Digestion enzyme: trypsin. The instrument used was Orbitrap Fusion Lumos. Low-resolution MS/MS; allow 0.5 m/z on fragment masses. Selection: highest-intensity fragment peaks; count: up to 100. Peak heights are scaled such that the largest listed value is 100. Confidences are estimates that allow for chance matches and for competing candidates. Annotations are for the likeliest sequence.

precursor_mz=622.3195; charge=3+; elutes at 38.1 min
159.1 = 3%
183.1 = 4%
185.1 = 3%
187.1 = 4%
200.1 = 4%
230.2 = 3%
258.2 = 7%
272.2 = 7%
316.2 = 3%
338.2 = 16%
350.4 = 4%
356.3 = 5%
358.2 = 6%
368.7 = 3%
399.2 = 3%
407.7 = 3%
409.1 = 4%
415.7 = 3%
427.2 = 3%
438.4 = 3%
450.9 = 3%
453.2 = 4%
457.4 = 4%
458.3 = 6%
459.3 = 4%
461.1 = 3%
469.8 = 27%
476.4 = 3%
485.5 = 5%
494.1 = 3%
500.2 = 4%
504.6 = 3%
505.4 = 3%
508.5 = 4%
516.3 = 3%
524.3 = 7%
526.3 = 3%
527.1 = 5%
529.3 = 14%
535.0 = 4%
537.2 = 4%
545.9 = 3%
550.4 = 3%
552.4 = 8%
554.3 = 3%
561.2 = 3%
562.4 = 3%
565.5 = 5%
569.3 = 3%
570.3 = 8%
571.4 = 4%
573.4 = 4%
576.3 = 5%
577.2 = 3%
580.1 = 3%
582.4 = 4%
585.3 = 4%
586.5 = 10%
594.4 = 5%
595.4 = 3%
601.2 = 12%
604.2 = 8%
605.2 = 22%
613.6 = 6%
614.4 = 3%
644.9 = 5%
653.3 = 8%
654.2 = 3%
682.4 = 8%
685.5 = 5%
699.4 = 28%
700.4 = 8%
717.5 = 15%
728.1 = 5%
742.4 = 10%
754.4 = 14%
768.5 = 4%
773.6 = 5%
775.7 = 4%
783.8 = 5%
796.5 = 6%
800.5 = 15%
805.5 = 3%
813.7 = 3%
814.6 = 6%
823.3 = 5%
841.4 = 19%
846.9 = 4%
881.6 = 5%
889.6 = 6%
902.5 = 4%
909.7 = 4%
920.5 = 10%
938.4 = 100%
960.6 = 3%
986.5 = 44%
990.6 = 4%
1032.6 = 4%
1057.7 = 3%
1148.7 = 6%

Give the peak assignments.
y_2 +YR 338.2 | y_3 +D 453.2 | y_4 +A 524.3 | y_5 +E 653.3 | y_6 +T 754.4 | y_7 +S 841.4 | y_8 +P 938.4 | y_8++ 469.8 | y_9++ +I 526.3 | y_10 +P 1148.7 | b_3 +NLQ 356.3 | b_5 +LT 570.3 | b_6 +F 717.5 | y_8-H2O 920.5 | b_5-H2O 552.4 | b_7-H2O 796.5 | a_2 200.1 | b_5 iso1 571.4 | y_5 iso1 654.2

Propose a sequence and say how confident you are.
NLQLTFPIPSTEADYR
Confidence: confident, 99%

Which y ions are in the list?
y2, y3, y4, y5, y6, y7, y8, y9 and y10.

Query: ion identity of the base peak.
Assignment for m/z 938.4: y_8, i.e. the last 8 residues (PSTEADYR), charge 1+.

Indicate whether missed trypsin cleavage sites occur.
There are none.

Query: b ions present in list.
b3, b5 and b6.